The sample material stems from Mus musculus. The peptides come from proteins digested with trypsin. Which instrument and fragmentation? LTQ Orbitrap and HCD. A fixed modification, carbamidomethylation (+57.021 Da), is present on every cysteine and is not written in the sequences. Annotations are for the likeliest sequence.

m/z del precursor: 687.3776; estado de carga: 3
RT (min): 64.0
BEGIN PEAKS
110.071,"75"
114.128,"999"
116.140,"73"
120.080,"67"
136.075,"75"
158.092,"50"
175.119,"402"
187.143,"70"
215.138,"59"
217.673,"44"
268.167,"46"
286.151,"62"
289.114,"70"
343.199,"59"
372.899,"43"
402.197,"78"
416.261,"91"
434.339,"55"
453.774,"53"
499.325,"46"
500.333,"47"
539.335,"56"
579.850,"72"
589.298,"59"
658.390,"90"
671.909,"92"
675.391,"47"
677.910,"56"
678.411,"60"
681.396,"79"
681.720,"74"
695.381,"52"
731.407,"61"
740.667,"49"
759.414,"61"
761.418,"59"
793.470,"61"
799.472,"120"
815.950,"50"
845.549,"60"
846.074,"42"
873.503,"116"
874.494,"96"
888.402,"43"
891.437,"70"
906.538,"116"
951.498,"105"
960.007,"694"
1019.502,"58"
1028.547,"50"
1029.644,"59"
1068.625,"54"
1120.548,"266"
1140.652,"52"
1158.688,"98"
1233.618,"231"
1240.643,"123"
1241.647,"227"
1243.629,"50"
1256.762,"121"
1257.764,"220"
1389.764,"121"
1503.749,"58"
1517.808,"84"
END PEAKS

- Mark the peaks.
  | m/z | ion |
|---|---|
| 175.119 | y1 +R |
| 416.261 | y3 +IQ |
| 731.407 | y6 +SVE |
| 891.437 | y7 +C |
| 1019.502 | y8 +Q |
| 1120.548 | y9 +T |
| 1233.618 | y10 +I |
| 1389.764 | y11 +K(me2) |
| 695.381 | y11++ |
| 1517.808 | y12 +Q |
| 759.414 | y12++ |
| 815.950 | y13++ +I |
| 960.007 | y16++ +SSN |
| 158.092 | y1-NH3 |
| 286.151 | y2-NH3 |
| 951.498 | y16-NH3++ |
| 114.128 | a1 |
| 187.143 | int(IT-CO) |
| 215.138 | int(IT) |
| 289.114 | int(SSN) |
| 343.199 | int(ITQ) |
| 402.197 | int(SSNI) |
| 499.325 | int(QK(me2)IT) |

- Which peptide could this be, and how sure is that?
  (me2)-ISSNIQK(me2)ITQCSVEIQR, 0.90